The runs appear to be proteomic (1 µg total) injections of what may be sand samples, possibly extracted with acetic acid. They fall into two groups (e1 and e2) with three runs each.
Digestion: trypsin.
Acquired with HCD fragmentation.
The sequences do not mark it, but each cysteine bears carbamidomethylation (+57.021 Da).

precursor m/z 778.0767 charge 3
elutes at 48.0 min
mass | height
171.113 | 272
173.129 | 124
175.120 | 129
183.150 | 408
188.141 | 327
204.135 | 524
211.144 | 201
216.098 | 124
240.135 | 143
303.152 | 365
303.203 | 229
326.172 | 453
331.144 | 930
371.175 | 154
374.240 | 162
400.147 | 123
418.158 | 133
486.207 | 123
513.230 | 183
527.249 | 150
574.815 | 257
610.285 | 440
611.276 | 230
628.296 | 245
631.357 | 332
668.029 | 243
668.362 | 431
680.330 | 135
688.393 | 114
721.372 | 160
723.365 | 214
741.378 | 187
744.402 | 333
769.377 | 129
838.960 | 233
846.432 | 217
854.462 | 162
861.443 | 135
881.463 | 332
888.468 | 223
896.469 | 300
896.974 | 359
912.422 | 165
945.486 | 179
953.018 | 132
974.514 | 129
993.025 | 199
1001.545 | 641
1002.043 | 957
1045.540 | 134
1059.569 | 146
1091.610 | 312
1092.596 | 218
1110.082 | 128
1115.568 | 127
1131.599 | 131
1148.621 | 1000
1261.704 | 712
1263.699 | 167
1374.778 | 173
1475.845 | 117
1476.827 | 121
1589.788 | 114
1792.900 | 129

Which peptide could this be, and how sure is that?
{"IGCPLDSNTIIGPLHNQQAVGK": "99%"}

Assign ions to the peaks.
{"b2": 171.113, "int(PL-CO)": 183.150, "y2": 204.135, "int(PL)": 211.144, "int(NT)": 216.098, "a3": 303.152, "y3": 303.203, "int(PLD)": 326.172, "b3": 331.144, "int(CPL)": 371.175, "y4": 374.240, "int(DSNT)": 418.158, "int(PLDSN)": 527.249, "y11++": 574.815, "int(PLDSNT)": 628.296, "y12++": 631.357, "y19+++": 668.029, "y19+++ isotope": 668.362, "y20+++": 721.372, "y7": 744.402, "y16++": 838.960, "y8": 881.463, "y17++": 896.469, "y17++ isotope": 896.974, "y18++": 953.018, "y19-NH3++": 993.025, "y19++": 1001.545, "y19++ isotope": 1002.043, "y10": 1091.610, "y11-NH3": 1131.599, "y11": 1148.621, "y12": 1261.704, "y13": 1374.778, "y14": 1475.845}